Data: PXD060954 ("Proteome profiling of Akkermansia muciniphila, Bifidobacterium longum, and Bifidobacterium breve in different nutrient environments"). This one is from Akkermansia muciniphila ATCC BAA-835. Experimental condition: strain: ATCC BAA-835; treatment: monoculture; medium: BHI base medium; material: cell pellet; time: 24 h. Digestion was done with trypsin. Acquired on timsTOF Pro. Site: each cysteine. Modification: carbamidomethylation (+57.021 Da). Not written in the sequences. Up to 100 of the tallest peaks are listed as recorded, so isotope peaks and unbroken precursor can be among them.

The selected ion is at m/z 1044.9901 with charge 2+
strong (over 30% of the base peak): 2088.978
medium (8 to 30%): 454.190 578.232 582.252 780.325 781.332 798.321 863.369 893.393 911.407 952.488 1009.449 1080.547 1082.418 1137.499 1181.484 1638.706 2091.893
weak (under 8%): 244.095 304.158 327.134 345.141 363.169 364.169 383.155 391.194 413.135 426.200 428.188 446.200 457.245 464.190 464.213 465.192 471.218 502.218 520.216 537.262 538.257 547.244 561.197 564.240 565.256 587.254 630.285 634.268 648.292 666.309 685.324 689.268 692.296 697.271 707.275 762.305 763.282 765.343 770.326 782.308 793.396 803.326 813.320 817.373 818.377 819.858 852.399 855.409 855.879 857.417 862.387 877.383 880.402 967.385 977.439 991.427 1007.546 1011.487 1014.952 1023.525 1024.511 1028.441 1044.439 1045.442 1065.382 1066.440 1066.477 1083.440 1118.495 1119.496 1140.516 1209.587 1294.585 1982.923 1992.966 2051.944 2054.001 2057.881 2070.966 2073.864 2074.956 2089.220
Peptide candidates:
* FNTTTTDVEGAPGLFFESR | 0.99
Modified residues: none
Theoretical neutral mass: 2087.9800 Da
Error: -6.9 ppm
From protein: Prepilin-type N-terminal cleavage/methylation domain-containing protein (Amuc_0745, B2UQ46)
Residues: 125-143
Organism: Akkermansia muciniphila
Neutral mass: 2087.966 Da
Termini: one end was not made by the enzyme
Order taken from the database: F1-T3, D7-V8, P12-L14, E17-R19
Ion assignments: 391.19 is y3 | 538.26 is y4 | 685.32 is y5 | 952.49 is y8 | 1023.53 is y9 | 1080.55 is y10 | 1209.59 is y11 | 363.17 is b3 | 464.21 is b4 | 565.26 is b5 | 666.31 is b6 | 880.40 is b8 | 1009.45 is b9 | 1066.48 is b10 | 1137.50 is b11 | 855.41 is y16-NH3 2+ | 446.20 is b4-H2O | 547.24 is b5-H2O | 648.29 is b6-H2O | 862.39 is b8-H2O | 863.37 is b8-NH3 | 991.43 is b9-H2O | 2088.98 is p | 364.17 is b3 M+1